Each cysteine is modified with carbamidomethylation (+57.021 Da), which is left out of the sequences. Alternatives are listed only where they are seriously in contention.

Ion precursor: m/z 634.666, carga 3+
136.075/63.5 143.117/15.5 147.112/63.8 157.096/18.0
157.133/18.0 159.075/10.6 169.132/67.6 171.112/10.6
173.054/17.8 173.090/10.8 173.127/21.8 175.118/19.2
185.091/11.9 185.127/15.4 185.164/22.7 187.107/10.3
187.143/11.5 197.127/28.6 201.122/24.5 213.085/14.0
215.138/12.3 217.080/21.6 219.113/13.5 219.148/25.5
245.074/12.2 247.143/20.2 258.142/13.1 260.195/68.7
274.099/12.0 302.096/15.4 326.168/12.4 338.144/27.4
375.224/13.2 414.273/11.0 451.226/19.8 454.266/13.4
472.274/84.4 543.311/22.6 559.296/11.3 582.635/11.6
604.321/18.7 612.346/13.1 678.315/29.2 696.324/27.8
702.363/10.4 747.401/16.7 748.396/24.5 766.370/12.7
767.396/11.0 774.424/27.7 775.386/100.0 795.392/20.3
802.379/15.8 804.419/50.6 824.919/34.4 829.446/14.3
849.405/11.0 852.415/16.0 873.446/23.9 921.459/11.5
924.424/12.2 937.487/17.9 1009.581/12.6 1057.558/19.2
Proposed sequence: GVPVSQARPFN(+0.98)NYGPGLK (0.60); alternatively GVPVSQ(+0.98)ARPFNNYGPGLK (0.15)
The fragments leave the site open.
Fragment annotation (top candidate):
136.075  imm Y
147.112  y1
157.096  b2
260.195  y2
414.273  y4
454.266  y5-NH3
582.635  y16 3+
748.396  y7
775.386  y14 2+
824.919  y15 2+
873.446  y16 2+

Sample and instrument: The peptides result from digestion with trypsin. Run on Q Exactive Plus, fragmented with HCD.